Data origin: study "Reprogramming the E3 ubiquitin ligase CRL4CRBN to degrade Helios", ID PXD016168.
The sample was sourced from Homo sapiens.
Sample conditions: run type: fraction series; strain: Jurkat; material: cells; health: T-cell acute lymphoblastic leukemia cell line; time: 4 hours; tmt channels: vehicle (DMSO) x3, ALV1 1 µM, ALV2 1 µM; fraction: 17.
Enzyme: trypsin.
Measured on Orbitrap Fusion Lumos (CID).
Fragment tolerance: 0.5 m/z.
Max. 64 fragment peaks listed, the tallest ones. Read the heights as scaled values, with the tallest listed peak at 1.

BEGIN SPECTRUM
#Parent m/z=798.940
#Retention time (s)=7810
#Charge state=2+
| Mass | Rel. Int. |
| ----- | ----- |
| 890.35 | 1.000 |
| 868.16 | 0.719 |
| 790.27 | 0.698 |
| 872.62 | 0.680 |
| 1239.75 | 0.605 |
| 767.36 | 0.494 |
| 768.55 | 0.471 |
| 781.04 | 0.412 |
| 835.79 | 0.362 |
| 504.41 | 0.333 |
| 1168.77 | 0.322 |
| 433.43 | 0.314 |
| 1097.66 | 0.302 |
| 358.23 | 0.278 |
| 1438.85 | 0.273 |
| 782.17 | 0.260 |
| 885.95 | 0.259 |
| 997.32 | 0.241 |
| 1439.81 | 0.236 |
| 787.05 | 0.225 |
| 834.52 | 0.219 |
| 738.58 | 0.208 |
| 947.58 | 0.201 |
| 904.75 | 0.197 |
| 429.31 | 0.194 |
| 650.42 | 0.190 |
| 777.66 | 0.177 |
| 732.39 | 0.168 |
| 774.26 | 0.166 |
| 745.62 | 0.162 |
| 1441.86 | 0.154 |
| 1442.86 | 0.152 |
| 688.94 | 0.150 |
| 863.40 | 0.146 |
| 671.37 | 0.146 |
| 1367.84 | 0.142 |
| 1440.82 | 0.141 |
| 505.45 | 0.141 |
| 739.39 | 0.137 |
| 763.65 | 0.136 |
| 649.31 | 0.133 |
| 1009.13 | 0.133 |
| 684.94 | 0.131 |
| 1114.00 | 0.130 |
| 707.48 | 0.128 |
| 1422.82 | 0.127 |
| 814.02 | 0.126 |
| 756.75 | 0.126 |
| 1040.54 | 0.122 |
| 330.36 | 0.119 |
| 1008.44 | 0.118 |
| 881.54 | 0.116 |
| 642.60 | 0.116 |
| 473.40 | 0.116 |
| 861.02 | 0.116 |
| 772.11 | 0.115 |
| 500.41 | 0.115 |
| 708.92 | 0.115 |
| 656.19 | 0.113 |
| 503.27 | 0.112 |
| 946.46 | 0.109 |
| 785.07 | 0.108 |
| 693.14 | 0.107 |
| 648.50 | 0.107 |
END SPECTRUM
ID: [+229.1629]-QAAGNYIGSFLAR - 0.99
Modified residues: a TMT 6/10/11-plex tag on the N-terminus | Chemical formula: C69[13C]4H114N19[15N]O20 | Calculated monoisotopic mass: 1595.8623 Da | Explained intensity: 26% | Cleavages seen: 8 of 12 | Order taken from the database: G8-A12
Labelled peaks: a(1)+ (330.36), b(1)+ (358.23), b(2)+ (429.31), b(3)+ (500.41), y(6)+ (650.42), b(5)+ (671.37), y(7)+ (763.65), parent-H2O++ (790.27), b(6)+ (834.52), b(7)+ (947.58), y(9)+ (1040.54), y(10)+ (1097.66), y(11)+ (1168.77), y(12)+ (1239.75), b(12)+ (1422.82)